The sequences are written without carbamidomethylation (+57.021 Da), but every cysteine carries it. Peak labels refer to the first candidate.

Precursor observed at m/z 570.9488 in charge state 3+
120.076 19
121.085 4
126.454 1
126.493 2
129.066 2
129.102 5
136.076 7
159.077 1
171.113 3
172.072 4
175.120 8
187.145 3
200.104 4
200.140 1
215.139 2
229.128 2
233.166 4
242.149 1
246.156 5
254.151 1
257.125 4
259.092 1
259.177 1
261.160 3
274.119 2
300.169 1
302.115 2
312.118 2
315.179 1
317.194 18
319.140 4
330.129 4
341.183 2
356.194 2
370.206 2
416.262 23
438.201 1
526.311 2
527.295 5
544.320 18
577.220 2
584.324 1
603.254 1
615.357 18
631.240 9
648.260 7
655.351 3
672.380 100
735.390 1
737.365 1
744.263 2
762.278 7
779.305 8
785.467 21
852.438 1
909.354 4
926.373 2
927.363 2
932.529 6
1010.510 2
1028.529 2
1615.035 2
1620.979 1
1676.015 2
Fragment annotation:
- 175.120: y1 +R
- 246.156: y2 +A
- 317.194: y3 +A
- 416.262: y4 +V
- 544.320: y5 +Q
- 615.357: y6 +A
- 672.380: y7 +G
- 785.467: y8 +L
- 932.529: y9 +F
- 172.072: b2 +NG
- 319.140: b3 +F
- 577.220: b5 +EE
- 648.260: b6 +A
- 779.305: b7 +M
- 926.373: b8 +F
- 229.128: y2-NH3
- 300.169: y3-NH3
- 527.295: y5-NH3
- 655.351: y7-NH3
- 302.115: b3-NH3
- 631.240: b6-NH3
- 762.278: b7-NH3
- 909.354: b8-NH3
- 129.066: internal GA
- 171.113: internal LG
- 200.104: internal AQ
- 233.166: internal FL-CO
- 242.149: internal LGA
- 257.125: internal GAQ
- 259.092: internal EE
- 261.160: internal FL
- 312.118: internal EEA-H2O
- 330.129: internal EEA
- 356.194: internal GAQV
- 370.206: internal LGAQ
Ranking:
1. NGFEEAMFLGAQVAAR [0.99]
Modified residues: none | Formula: C75H115N21O23S | Error: +2.9 ppm | Bonds covered: 13 of 15 | Protein: Chromatin remodeling complex subunit (SMACR_09332, A0A8S8ZGI1) | Position in protein: 697-712 | Measured neutral mass: 1709.825 Da

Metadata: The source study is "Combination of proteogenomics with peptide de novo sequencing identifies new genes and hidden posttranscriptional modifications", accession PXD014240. The sample originates from Sordaria macrospora. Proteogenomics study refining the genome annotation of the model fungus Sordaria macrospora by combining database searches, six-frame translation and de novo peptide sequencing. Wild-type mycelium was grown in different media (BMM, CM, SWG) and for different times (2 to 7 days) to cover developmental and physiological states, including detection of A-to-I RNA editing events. Recorded for this sample: strain: R19027 (wild type); genotype: wild type; genome: PRJNA391581; material: mycelium; time: 7 days; medium: BMM liquid medium; method: trypsin digestion, pH 8. Protease used: trypsin.